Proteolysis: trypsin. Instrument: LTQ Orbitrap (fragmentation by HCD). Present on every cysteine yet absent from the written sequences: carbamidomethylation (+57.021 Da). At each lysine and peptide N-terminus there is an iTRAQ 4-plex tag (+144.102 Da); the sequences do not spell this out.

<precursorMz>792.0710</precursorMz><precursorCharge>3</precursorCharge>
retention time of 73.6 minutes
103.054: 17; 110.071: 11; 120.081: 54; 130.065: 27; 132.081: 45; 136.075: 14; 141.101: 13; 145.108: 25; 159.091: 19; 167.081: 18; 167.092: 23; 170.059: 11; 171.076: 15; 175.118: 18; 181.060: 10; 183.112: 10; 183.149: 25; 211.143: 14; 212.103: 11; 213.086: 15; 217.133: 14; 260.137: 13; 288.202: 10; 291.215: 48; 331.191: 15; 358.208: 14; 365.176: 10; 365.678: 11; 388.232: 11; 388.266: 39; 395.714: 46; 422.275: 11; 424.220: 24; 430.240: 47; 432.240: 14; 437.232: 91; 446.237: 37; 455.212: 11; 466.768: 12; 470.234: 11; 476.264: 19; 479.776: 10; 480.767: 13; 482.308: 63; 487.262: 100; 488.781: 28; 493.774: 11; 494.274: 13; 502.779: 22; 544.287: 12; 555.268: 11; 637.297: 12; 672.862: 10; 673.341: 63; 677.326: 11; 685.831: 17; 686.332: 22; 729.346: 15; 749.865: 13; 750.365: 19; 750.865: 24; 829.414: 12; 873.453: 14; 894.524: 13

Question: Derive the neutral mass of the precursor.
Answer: Applying (m/z − 1.00728) × 3 yields 2373.191 Da.

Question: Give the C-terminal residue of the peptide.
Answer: Arginine [R].

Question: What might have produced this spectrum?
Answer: DKEETLPLEDGWWGPGTR - very strong

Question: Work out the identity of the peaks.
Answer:
- tag ion, 145.108
- W immonium, 159.091
- y1, 175.118
- internal GPG, 212.103
- b1, 260.137
- b3++, 331.191
- b4++, 395.714
- y4, 430.240
- b5-H2O++, 437.232
- b5++, 446.237
- internal PLED, 455.212
- y5-NH3, 470.234
- y5, 487.262
- b6-H2O++, 493.774
- b6-H2O++ 13C, 494.274
- b6++, 502.779
- y11++, 637.297
- y6, 673.341
- y12++, 685.831
- y12++ 13C, 686.332
- b5-H2O, 873.453

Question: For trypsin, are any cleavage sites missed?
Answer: Yes; the enzyme missed 1, after K2.